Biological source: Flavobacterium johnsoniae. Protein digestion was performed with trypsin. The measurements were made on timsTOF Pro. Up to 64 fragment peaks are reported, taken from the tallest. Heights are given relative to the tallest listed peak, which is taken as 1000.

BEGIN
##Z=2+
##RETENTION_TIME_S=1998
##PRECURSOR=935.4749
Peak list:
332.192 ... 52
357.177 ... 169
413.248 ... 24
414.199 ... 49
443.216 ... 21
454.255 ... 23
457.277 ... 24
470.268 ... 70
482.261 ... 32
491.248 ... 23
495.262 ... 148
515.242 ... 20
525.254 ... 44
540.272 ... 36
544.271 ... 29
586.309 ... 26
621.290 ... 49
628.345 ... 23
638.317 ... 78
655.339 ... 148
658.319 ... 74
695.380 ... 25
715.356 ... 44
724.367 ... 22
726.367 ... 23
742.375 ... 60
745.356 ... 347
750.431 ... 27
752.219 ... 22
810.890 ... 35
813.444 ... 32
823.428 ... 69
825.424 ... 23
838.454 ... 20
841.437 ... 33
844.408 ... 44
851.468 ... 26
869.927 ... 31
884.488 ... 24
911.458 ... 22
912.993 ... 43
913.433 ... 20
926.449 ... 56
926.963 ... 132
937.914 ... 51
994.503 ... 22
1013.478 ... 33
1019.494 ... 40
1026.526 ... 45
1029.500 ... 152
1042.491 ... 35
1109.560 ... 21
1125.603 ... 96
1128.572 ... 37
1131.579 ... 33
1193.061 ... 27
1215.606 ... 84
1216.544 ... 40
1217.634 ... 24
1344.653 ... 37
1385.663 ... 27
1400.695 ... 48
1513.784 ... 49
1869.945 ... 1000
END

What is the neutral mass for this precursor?
M = (m/z − 1.00728) × 2 = 1868.935 Da.

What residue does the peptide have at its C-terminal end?
Lysine, K.

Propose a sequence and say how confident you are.
- INELGQSVANVSYYNAK | 99%

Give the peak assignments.
* 332.192 = y3
* 495.262 = y4
* 658.319 = y5
* 745.356 = y6
* 844.408 = y7
* 1029.500 = y9
* 1128.572 = y10
* 1215.606 = y11
* 1400.695 = y13
* 1513.784 = y14
* 357.177 = b3
* 470.268 = b4
* 655.339 = b6
* 742.375 = b7
* 841.437 = b8
* 1026.526 = b10
* 1125.603 = b11
* 869.927 = y16-H2O²⁺
* 638.317 = b6-NH3
* 724.367 = b7-H2O
* 823.428 = b8-H2O
* 813.444 = a8
* 926.449 = p-H2O²⁺
* 926.963 = p-NH3²⁺
* 1869.945 = p
* 414.199 = int. NELG